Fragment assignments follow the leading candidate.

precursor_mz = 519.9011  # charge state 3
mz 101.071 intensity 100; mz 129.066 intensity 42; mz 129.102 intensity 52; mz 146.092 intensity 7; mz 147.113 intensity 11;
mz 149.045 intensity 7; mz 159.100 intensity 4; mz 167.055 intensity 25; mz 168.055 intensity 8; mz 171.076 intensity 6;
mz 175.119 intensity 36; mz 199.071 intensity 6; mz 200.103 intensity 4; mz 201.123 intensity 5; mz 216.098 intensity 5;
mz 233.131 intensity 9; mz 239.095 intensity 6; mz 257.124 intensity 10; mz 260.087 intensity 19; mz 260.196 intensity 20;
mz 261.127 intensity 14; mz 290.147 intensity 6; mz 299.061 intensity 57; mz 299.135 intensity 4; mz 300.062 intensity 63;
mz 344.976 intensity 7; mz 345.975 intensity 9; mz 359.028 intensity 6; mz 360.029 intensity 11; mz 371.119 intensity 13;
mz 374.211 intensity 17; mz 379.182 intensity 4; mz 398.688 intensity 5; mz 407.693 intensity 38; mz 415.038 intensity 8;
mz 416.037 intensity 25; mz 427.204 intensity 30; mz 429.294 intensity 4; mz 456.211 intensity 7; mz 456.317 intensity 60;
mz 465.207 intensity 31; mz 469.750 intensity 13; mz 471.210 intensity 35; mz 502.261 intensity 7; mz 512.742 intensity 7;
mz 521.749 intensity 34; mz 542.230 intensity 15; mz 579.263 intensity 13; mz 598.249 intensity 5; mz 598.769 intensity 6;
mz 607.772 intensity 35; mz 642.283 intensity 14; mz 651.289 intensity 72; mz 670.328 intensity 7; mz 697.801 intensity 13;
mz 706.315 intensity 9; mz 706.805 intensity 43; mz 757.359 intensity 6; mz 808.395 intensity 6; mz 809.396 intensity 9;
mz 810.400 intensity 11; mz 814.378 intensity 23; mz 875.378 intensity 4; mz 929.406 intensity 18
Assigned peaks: 175.119 (y1 +R), 290.147 (y2 +D), 427.204 (y3 +H), 542.230 (y4 +D), 670.328 (y5 +K), 757.359 (y6 +S), 379.182 (y6²⁺), 814.378 (y7 +G), 407.693 (y7²⁺), 929.406 (y8 +D), 465.207 (y8²⁺), 521.749 (y9²⁺ +L), 579.263 (y10²⁺ +D), 607.772 (y11²⁺ +G), 651.289 (y12²⁺ +S), 129.066 (b2 +GA), 257.124 (b3 +Q), 398.688 (y7-H2O²⁺), 512.742 (y9-H2O²⁺), 598.769 (y11-H2O²⁺), 642.283 (y12-H2O²⁺), 706.315 (y13-H2O²⁺), 706.805 (y13-NH3²⁺), 101.071 (a2), 200.103 (int AQ), 216.098 (int QS), 260.087 (int SGD)
Candidates, best first:
* GAQSGDLDGSKDHDR (confidence 0.99)
PTMs: none
Theoretical neutral mass: 1556.6815 Da
Precursor error: -0.0 ppm
Organism: Marchantia polymorpha

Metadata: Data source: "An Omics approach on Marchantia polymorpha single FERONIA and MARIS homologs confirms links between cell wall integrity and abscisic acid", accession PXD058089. Species sampled: Marchantia polymorpha. Sample conditions: run type: fraction series; material: thallus with rhizoids; pooled conditions: Tak-1, Tak-2, Mpfer-1, Mpmri-1; extract: strong cation exchange fractionation; fraction: SCX fraction 7. The digesting enzyme was trypsin. Spectra were acquired by HCD fragmentation; the instrument was Q Exactive Plus.